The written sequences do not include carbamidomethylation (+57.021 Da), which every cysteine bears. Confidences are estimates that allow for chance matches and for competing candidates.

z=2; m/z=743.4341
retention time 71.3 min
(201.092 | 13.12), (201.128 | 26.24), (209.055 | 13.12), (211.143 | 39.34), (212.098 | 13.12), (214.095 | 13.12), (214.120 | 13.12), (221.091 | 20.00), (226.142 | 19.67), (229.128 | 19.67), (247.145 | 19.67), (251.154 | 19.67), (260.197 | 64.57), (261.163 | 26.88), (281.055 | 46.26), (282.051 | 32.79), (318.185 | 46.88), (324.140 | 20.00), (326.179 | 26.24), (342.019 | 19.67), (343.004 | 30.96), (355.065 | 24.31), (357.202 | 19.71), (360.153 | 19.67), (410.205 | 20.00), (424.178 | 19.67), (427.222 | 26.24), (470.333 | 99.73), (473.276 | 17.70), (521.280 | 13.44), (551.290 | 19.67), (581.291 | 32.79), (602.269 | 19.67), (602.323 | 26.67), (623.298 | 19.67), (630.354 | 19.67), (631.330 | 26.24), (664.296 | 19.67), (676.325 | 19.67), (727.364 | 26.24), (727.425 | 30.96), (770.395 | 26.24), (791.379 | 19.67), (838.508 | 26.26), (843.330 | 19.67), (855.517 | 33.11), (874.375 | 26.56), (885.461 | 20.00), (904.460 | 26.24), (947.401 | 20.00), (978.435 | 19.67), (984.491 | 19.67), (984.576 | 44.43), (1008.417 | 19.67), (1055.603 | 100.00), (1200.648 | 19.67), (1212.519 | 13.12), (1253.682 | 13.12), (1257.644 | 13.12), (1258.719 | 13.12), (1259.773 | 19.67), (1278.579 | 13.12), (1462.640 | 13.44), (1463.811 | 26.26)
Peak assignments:
260.20 y2+
318.19 b3+
470.33 y4+
838.51 y8-NH3+
855.52 y8+
885.46 b9-H2O+
984.58 y9+
1055.60 y10+
Best candidate: AVFLAEQSGIPILK
Estimated probability: 90%
Not ruled out: none
Modified residues: none
Theoretical neutral mass: 1484.8603 Da
Cleavages seen: 6 of 13
Precursor neutral mass: 1484.854 Da
Residues the ladder does not order: A1-F3, Q7-I10, P11-I12, L13-K14

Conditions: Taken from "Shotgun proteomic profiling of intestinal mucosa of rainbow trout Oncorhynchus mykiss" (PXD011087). Sample species: Oncorhynchus mykiss. Sample details: material: posterior intestinal mucosa; treatment: Yersinia ruckeri biotype 2 (A7959-11) bath exposure; time: 3 days post exposure; extract: FASP tryptic digest. The proteins had been digested by trypsin. Instrument | TripleTOF 5600.